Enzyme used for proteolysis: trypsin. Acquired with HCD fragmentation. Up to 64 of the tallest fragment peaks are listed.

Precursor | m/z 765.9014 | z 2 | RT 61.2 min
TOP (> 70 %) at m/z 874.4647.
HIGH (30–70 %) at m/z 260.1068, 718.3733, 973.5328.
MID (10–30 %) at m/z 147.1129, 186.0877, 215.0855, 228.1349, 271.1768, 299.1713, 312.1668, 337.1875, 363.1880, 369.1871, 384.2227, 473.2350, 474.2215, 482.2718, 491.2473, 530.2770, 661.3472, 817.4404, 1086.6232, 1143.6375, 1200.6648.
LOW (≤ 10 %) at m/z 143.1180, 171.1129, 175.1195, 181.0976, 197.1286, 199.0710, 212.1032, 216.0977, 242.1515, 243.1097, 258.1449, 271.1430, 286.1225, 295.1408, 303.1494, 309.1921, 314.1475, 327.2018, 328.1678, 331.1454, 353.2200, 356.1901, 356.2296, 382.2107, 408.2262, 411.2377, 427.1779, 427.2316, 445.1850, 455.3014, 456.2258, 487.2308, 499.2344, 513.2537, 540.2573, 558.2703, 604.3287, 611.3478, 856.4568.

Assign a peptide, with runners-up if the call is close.
AGMAGGLVGVGGIQSEK
Confidence: near certain
Alternative assignments: n/a

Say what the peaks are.
147.1129 [y1+]; 363.1880 [y3+]; 491.2473 [y4+]; 604.3287 [y5+]; 661.3472 [y6+]; 718.3733 [y7+]; 817.4404 [y8+]; 874.4647 [y9+]; 973.5328 [y10+]; 1086.6232 [y11+]; 1143.6375 [y12+]; 1200.6648 [y13+]; 260.1068 [b3+]; 331.1454 [b4+]; 445.1850 [b6+]; 558.2703 [b7+]; 258.1449 [y2-H2O+]; 473.2350 [y4-H2O+]; 474.2215 [y4-NH3+]; 856.4568 [y9-H2O+]; 427.1779 [b6-H2O+]; 540.2573 [b7-H2O+]; 303.1494 [a4+]; 530.2770 [a7+]; 143.1180 [int. GL-CO]; 171.1129 [int. GL]; 186.0877 [int. AGG]; 216.0977 [int. QS]; 228.1349 [int. GGL]; 242.1515 [int. IQ]; 271.1430 [int. GVGG]; 299.1713 [int. GIQ]; 327.2018 [int. GGLV]; 356.1901 [int. GGIQ]

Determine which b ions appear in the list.
b3, b4, b6 and b7.